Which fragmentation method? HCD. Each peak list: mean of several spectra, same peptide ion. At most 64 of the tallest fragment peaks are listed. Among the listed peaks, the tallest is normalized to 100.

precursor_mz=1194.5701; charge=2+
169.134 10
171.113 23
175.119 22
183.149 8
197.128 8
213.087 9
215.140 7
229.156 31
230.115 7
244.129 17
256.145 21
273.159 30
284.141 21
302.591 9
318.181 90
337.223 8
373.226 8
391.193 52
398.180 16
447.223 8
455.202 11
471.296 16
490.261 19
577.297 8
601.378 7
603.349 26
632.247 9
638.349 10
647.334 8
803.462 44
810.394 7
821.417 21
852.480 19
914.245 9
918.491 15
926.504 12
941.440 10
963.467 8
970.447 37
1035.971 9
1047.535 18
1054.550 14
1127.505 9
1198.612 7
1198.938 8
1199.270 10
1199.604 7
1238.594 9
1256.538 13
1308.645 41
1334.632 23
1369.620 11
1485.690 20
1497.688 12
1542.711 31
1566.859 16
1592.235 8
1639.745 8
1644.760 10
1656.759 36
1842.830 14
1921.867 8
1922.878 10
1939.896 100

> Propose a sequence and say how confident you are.
VAFMPWN(+14.02)GYNFEDSILVSER
Confidence in the match: 99%
Competing matches: -

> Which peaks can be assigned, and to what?
* 171.113 = b2
* 175.119 = y1
* 256.145 = int. PW-CO
* 284.141 = int. PW
* 318.181 = b3
* 391.193 = y3
* 490.261 = y4
* 603.349 = y5
* 803.462 = y7
* 918.491 = y8
* 1035.971 = y17(2+)
* 1047.535 = y9
* 1308.645 = y11
* 1639.745 = y14-NH3
* 1922.878 = y16-NH3
* 1939.896 = y16